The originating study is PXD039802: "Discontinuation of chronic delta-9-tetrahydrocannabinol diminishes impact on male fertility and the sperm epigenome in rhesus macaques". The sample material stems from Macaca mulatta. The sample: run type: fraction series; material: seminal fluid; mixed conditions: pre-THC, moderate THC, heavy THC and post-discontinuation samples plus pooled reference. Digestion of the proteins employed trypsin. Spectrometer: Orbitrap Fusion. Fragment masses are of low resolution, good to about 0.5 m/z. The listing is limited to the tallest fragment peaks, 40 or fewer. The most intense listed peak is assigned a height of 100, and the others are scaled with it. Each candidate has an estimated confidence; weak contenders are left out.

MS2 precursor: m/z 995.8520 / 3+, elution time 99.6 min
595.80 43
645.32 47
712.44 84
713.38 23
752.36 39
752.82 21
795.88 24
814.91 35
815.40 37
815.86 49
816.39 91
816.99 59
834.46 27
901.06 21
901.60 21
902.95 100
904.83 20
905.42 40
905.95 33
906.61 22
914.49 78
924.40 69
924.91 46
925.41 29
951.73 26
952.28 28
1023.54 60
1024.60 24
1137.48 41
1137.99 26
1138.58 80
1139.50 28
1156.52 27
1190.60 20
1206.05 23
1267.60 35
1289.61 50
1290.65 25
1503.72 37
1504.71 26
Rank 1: (+304.21)-TPEVTC(+57.02)VVVDVSQEDPDVK(+304.21)FN
ID confidence: strong, 90%
Mods: a TMTpro tag on the N-terminus, carbamidomethylation on C6 and a TMTpro tag on K19; Molecular formula: C118[13C]14H211N27[15N]4O44S; Monoisotopic mass: 2984.5298 Da; Precursor mass error: +1.5 ppm; Intensity explained: 38%; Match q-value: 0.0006; Precursor neutral mass: 2984.534 Da; Order taken from the database: T1-V8, D10-V11, P16-V18, K19-N21
Peak assignments: y3 712.44, b11(2+) 752.36, b12(2+) 795.88, b14(2+) 924.40, y6 1023.54, y6 13C 1024.60, b18(2+) 1137.48, y7 1138.58, y7 13C 1139.50, b8 1190.60, y8 1267.60, b9 1289.61, b11 1503.72, b11 13C 1504.71